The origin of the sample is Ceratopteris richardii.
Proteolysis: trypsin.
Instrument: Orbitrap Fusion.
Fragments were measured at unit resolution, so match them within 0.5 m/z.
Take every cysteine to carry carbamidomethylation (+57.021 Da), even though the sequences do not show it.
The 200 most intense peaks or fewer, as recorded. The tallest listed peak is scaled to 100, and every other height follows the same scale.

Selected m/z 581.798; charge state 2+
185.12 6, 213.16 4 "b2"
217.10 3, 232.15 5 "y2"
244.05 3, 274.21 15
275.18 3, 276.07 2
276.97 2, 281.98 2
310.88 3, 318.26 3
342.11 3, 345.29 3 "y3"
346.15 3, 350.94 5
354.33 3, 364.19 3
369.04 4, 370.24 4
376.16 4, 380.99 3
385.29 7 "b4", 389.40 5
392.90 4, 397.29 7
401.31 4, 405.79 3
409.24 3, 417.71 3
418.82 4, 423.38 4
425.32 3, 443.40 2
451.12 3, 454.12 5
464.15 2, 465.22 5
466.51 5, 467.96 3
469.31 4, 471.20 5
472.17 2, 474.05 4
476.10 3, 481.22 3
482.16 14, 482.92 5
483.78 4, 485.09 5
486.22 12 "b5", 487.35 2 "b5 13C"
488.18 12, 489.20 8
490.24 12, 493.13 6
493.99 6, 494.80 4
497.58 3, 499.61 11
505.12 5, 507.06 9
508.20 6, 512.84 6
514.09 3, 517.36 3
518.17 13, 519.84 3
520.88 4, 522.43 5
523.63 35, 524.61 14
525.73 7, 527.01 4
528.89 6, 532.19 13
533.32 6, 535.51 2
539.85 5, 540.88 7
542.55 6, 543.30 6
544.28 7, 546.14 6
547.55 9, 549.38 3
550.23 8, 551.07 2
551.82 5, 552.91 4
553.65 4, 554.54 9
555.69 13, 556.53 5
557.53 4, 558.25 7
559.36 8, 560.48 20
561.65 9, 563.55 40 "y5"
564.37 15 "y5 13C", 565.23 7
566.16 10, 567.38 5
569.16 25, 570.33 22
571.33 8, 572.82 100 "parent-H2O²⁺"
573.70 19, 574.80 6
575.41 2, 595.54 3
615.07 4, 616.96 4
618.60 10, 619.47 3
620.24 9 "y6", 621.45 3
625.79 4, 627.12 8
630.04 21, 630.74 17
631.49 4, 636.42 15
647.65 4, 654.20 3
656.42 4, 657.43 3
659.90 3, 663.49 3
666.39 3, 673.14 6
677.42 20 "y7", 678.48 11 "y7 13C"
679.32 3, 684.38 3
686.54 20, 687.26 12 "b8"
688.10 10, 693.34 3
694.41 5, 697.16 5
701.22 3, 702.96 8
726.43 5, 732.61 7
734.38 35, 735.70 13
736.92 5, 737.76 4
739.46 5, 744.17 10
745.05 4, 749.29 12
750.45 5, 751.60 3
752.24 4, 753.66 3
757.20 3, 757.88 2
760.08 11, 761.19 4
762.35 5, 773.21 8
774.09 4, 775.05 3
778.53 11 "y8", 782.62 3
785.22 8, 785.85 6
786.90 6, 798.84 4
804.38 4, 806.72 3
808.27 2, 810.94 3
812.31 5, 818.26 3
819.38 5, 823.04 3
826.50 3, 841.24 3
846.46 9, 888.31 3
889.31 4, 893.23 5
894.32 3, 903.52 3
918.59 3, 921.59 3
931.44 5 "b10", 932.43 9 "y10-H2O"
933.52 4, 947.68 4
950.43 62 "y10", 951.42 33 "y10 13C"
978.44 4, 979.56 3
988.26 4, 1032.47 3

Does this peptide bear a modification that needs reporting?
No, nothing to report.

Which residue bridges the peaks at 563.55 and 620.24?
The spacing of 56.69 matches glycine (G), whose residue mass is 57.02.

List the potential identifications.
#1 VIGDTGGSMLGR (confident)

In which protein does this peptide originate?
Clp R domain-containing protein (KP509_07G005700, A0A8T2UE36), residues 175 to 186.

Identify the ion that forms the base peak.
m/z 572.82 = parent-H2O²⁺; the whole peptide after loss of water.